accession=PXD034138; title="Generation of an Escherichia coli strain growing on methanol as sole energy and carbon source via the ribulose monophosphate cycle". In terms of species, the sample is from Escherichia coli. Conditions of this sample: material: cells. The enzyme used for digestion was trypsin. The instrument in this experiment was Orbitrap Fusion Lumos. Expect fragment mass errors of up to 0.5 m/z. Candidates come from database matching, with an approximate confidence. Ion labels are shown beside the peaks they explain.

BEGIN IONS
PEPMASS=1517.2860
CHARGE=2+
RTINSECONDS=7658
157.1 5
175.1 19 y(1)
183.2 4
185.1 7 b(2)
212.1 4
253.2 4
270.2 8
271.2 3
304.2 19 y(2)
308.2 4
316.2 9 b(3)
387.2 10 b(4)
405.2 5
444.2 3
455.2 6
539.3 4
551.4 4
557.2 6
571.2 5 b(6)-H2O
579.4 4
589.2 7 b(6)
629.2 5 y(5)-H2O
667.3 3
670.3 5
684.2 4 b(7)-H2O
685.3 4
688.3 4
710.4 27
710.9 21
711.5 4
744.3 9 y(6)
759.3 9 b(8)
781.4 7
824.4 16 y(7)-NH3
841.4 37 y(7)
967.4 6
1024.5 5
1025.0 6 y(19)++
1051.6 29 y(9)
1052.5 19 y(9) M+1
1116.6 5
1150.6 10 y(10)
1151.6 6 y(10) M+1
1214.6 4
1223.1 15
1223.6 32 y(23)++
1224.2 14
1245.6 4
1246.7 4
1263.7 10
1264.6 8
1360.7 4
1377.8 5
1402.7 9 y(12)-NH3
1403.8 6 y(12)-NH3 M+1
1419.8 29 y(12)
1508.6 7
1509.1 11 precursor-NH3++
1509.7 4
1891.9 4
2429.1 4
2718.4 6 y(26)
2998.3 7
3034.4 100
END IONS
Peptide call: AIMASDLGLNPNSAGSDIRVPLPPLTEER
Confidence: 90%
PTMs: none | Molecular formula: C130H217N37O44S | Calculated mass: 3032.5601 Da | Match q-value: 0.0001 | Source protein: Ribosome-recycling factor (frr, P0A807) | Species: Escherichia coli | Observed mass: 3032.557 Da